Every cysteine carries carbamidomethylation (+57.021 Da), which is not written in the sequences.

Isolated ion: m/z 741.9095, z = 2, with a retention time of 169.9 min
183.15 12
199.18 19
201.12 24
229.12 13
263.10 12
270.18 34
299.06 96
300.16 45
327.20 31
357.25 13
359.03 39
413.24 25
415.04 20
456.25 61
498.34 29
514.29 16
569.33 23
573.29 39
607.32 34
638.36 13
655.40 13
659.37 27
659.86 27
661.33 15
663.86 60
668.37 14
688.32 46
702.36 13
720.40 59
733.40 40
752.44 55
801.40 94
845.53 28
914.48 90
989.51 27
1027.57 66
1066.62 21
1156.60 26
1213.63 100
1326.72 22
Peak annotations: 1213.63 y10, 801.40 y6, 914.48 y7, 1027.57 y8, 456.25 b4, 663.86 y11²⁺, 688.32 y5, 300.16 LGE internal, 733.40 prec-NH3²⁺, 573.29 y4, 270.18 b2, 607.32 y10²⁺, 327.20 b3, 659.37 b11²⁺, 1156.60 y9, 413.24 LGEL internal, 201.12 LD-CO internal, 569.33 b5, 1326.72 y11, 1066.62 b9, 514.29 y8²⁺, 229.12 LD internal, 263.10 y2-NH3
Ranking:
* [+43.0058]-LLGELLLDRHNF	leaning, 65%
* [+43.0058]-LLGELILDRHNF	doubtful, 35%
Precursor neutral mass: 1481.804 Da

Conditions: Sample origin: Homo sapiens. The spectra were recorded with HCD fragmentation.